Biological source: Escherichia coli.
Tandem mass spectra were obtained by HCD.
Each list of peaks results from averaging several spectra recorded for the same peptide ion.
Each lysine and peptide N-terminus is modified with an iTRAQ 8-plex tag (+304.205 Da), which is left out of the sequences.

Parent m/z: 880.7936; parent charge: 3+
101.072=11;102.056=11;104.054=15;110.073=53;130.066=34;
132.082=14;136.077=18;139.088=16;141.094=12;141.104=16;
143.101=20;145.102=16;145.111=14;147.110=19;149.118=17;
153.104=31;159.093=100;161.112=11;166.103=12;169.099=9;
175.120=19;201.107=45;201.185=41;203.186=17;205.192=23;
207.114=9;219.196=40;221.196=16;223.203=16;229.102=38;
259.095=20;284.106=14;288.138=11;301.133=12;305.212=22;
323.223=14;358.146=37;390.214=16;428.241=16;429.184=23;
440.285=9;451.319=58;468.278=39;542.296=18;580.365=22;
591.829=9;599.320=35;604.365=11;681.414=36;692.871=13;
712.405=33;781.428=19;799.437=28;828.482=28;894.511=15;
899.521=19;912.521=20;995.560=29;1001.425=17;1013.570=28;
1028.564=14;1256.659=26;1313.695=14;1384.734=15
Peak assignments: 102.056 is imm E | 104.054 is imm M | 136.077 is imm Y | 141.104 is internal AP-CO | 159.093 is imm W | 169.099 is internal AP | 201.107 is internal PM-CO | 229.102 is internal PM | 288.138 is internal TW | 301.133 is internal WN | 305.212 is cleaved tag | 358.146 is internal PME | 429.184 is internal APME | 440.285 is a1 | 451.319 is y1 | 468.278 is b1 | 580.365 is y2 | 599.320 is b2 | 681.414 is y3 | 712.405 is b3 | 781.428 is b4-H2O | 799.437 is b4 | 828.482 is y4 | 894.511 is b5-H2O | 899.521 is y5 | 912.521 is b5 | 995.560 is b6-H2O | 1013.570 is b6 | 1028.564 is y6 | 1256.659 is y8 | 1313.695 is b8 | 1384.734 is b9
Sequences that fit:
* YMLSLTWNAPMEAFTEK | very high
Modified residues: only the fixed ones
Formula: C107[13C]14H186N26[15N]2O33S2
Theoretical neutral mass: 2639.3589 Da
Bond coverage: 14 of 16
From protein: NADPH:quinone oxidoreductase MdaB (mdaB, P0AEY5)
Protein's organism: Escherichia coli
Order taken from the database: W7-N8, P10-M11